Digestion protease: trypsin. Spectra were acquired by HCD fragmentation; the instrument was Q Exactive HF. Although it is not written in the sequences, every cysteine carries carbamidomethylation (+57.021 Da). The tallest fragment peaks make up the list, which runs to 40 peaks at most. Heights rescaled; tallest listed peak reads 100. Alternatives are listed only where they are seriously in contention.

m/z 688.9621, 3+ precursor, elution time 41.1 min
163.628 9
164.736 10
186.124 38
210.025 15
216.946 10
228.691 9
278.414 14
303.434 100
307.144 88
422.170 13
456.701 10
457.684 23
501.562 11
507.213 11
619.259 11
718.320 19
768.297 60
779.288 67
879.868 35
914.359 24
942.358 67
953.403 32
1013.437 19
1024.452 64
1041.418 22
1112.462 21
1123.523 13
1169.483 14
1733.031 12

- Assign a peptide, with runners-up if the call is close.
  NSRCTCYVAGKSCVDCK, confident, 99%

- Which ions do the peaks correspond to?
  307.144 (y2) | 422.170 (y3) | 768.297 (y6) | 953.403 (y8) | 1024.452 (y9) | 1123.523 (y10) | 619.259 (b5) | 779.288 (b6) | 942.358 (b7) | 1041.418 (b8) | 1112.462 (b9) | 1169.483 (b10) | 879.868 (b15++) | 914.359 (a7) | 186.124 (internal GK)

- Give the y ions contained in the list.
  y2, y3, y6, y8, y9 and y10.